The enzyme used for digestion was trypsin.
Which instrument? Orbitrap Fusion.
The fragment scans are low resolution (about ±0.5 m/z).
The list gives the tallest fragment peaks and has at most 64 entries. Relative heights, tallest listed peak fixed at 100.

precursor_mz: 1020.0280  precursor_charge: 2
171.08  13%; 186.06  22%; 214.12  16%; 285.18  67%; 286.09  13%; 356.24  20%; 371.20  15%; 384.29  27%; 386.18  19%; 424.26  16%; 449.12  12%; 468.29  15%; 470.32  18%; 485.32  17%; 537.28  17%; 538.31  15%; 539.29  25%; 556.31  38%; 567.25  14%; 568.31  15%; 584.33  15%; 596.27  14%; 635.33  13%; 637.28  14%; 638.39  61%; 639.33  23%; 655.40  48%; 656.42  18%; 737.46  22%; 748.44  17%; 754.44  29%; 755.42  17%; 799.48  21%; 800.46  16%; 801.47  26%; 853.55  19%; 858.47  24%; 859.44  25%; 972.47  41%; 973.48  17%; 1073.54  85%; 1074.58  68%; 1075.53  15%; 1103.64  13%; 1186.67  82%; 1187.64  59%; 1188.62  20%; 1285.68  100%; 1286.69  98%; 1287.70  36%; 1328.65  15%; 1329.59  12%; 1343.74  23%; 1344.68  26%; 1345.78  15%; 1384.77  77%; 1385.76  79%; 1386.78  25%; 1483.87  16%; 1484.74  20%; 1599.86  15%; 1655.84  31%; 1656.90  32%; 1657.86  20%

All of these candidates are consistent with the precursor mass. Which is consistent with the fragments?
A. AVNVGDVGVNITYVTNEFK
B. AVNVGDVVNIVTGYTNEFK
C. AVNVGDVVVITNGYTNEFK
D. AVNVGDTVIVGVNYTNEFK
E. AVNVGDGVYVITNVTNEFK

The answer is C. Count the b and y ions that match: 12 for A, 15 for B, 19 for C, 10 for D and 11 for E.

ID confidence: high
Assignments: 171.08 (b2) | 285.18 (b3) | 356.24 (a4) | 384.29 (b4) | 424.26 (b5-NH3) | 537.28 (y4) | 539.29 (b6-NH3) | 556.31 (b6) | 637.28 (b7-H2O) | 638.39 (y5) | 639.33 (y5 iso1) | 655.40 (b7) | 656.42 (b7 iso1) | 737.46 (b8-NH3) | 754.44 (b8) | 755.42 (b8 iso1) | 801.47 (y6) | 853.55 (b9) | 858.47 (y7) | 972.47 (y8) | 973.48 (y8 iso1) | 1073.54 (y9) | 1074.58 (y9 iso1) | 1186.67 (y10) | 1187.64 (y10 iso1) | 1285.68 (y11) | 1286.69 (y11 iso1) | 1384.77 (y12) | 1385.76 (y12 iso1) | 1483.87 (y13) | 1484.74 (b15-H2O) | 1599.86 (b16-NH3) | 1655.84 (y15) | 1656.90 (y15 iso1)